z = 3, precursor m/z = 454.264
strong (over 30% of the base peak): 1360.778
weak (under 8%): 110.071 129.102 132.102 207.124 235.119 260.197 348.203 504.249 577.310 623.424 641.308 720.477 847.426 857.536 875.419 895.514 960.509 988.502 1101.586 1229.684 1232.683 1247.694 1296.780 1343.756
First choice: KM(+15.99)LDHPHIIKL
Estimated confidence: high, 99%
PTMs: oxidation on M2 | Molecular formula: C62H105N17O15S | Calculated monoisotopic mass: 1359.7697 Da | Backbone bonds with an ion: 8 of 10 | Protein's organism: Homo sapiens
Annotation: 110.071 is imm(H); 132.102 is y1; 260.197 is y2; 504.249 is b4; 577.310 is b5-CH4SO; 623.424 is y5; 641.308 is b5; 720.477 is y6; 847.426 is a7; 857.536 is y7; 875.419 is b7; 960.509 is a8; 988.502 is b8; 1101.586 is b9; 1229.684 is b10; 1232.683 is y10; 1360.778 is parent

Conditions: The sample comes from Homo sapiens. Sample details: run type: fraction series; strain: SK-N-MC expressing HLA-A*02:01; material: cells; health: Ewing sarcoma; treatment: untreated; extract: HLA class I peptides (bb7.2 immunoprecipitation); fraction: 2. Take into account that no protease digestion was applied to these peptides. Spectra were acquired on Orbitrap Fusion.